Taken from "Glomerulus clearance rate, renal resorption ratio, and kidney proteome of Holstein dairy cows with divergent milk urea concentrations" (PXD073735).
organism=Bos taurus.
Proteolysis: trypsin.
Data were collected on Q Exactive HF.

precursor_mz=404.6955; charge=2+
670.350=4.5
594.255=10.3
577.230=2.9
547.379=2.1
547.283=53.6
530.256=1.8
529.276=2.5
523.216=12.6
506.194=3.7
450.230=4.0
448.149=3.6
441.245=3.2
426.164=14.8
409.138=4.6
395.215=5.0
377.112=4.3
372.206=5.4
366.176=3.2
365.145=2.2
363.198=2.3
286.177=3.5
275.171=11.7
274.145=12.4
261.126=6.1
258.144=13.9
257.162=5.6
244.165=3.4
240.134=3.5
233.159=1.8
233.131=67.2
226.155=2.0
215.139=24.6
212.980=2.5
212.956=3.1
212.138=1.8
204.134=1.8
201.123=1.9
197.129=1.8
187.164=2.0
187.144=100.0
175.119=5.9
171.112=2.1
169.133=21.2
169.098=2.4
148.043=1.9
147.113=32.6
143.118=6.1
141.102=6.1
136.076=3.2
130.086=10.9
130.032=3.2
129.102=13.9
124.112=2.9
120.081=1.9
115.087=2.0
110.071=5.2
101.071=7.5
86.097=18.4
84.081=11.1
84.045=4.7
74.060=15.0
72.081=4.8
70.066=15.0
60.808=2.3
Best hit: TIAPC[Trioxidation]QK
How sure: 90%
PTMs: trioxidation on C5
Formula: C32H57N9O13S
Precursor error: -4.0 ppm
Explained intensity: 58%
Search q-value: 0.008
Observed mass: 807.376 Da
Identified fragments:
70.066  P immonium
74.060  a_1
84.045  Q-17 immonium
84.081  K-17 immonium
86.097  L/I immonium
101.071  Q immonium
129.102  y_1-18
130.086  y_1-17
141.102  int AP-28
147.113  y_1
169.098  int AP
187.144  a_2
197.129  b_2-18
215.139  b_2
257.162  y_2-18
258.144  y_2-17
275.171  y_2
286.177  b_3
377.112  int PC[Trioxidation]Q
409.138  y_3-17
426.164  y_3
448.149  int APC[Trioxidation]Q
506.194  y_4-17
523.216  y_4
577.230  y_5-17
594.255  y_5